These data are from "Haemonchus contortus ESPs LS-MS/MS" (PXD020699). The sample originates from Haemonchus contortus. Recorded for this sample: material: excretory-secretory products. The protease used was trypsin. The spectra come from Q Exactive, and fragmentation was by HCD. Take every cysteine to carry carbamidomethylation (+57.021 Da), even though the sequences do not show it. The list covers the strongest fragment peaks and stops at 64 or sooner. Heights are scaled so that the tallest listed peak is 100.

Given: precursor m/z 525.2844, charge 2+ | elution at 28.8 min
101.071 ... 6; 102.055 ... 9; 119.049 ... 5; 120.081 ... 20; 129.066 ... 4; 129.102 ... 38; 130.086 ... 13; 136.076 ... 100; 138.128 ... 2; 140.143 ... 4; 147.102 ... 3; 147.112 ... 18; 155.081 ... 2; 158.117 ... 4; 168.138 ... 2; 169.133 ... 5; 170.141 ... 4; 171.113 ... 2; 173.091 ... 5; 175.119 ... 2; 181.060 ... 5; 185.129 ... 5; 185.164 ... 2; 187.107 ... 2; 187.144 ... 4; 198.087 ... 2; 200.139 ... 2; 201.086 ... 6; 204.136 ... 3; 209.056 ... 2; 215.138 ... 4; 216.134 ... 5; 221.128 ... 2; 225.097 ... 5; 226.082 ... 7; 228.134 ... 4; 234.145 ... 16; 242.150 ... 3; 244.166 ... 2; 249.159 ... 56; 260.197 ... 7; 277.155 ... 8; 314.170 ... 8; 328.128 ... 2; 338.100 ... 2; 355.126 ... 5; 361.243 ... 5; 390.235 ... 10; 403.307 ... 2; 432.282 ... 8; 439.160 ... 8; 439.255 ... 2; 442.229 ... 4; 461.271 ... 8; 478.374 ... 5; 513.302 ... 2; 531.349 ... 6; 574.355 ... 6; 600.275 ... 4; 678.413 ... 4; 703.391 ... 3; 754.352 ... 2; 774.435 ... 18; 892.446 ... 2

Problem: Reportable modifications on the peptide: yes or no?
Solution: No.

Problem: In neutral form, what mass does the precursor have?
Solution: Using (m/z − 1.00728) × 2, the mass is 1048.554 Da.

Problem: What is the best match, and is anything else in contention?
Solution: QNEFVATLK
ID confidence: high

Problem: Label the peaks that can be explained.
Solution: y1+ 147.112 | y2+ 260.197 | y3+ 361.243 | y4+ 432.282 | y5+ 531.349 | y6+ 678.413 | y1-H2O+ 129.102 | y1-NH3+ 130.086 | b2-H2O+ 225.097 | b2-NH3+ 226.082 | b3-NH3+ 355.126 | b5-H2O+ 600.275 | a1+ 101.071 | imm E 102.055 | imm F 120.081

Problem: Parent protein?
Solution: M20_dimer domain-containing protein (A0A7I4Z316), residues 19 to 27.